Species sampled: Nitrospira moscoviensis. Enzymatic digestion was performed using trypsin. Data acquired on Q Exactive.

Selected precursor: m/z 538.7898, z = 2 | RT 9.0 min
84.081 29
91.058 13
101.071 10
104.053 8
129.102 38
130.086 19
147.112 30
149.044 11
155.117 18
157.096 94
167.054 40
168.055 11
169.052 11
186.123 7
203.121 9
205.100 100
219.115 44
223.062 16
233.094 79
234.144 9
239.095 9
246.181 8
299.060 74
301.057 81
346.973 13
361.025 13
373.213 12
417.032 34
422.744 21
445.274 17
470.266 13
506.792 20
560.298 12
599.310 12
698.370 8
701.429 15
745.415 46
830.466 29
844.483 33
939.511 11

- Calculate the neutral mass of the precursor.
  The calculation (m/z − 1.00728) × 2 returns 1075.565 Da.

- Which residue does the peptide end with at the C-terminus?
  Lysine (K)

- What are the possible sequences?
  {"TMVGKDAQVK": 0.99}

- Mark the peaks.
  * 84.081 = imm K-17
* 101.071 = imm Q
* 104.053 = imm M
* 129.102 = y1-18
* 130.086 = y1-17
* 147.112 = y1
* 205.100 = a2
* 233.094 = b2
* 246.181 = y2
* 373.213 = y7^2+
* 422.744 = y8^2+
* 445.274 = y4
* 560.298 = y5
* 745.415 = y7
* 844.483 = y8